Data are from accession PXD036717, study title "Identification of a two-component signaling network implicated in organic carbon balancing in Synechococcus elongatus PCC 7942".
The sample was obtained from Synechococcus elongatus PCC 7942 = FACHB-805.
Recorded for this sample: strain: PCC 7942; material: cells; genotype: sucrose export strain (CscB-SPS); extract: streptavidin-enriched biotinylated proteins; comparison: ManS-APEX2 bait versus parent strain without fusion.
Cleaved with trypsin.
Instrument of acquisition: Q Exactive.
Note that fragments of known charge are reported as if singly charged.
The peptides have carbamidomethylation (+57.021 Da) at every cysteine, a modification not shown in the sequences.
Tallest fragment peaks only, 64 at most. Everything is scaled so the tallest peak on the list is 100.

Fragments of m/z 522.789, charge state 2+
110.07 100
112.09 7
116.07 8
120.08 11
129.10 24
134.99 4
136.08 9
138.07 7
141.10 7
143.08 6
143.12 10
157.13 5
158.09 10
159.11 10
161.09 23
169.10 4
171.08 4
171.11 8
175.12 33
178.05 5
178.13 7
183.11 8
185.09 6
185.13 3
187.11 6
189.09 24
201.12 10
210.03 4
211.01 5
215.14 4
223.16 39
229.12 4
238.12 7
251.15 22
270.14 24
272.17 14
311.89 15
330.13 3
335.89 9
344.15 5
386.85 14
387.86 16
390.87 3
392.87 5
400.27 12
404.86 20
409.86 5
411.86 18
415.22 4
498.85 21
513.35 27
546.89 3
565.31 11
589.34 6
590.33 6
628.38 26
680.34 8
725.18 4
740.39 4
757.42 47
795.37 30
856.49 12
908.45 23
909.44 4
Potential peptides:
1) TSVEDIKPR (99%)
Formula: C44H77N13O16
Calculated monoisotopic mass: 1043.5611 Da
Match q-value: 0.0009
Observed mass: 1043.563 Da
Matched peaks: 112.09 -> immonium R-NH3, 158.09 -> y1-NH3, 161.09 -> a2, 171.08 -> b2-H2O, 175.12 -> y1, 189.09 -> b2, 270.14 -> b3-H2O, 272.17 -> y2, 344.15 -> internal VED, 400.27 -> y3, 513.35 -> y4, 628.38 -> y5, 740.39 -> y6-NH3, 757.42 -> y6, 856.49 -> y7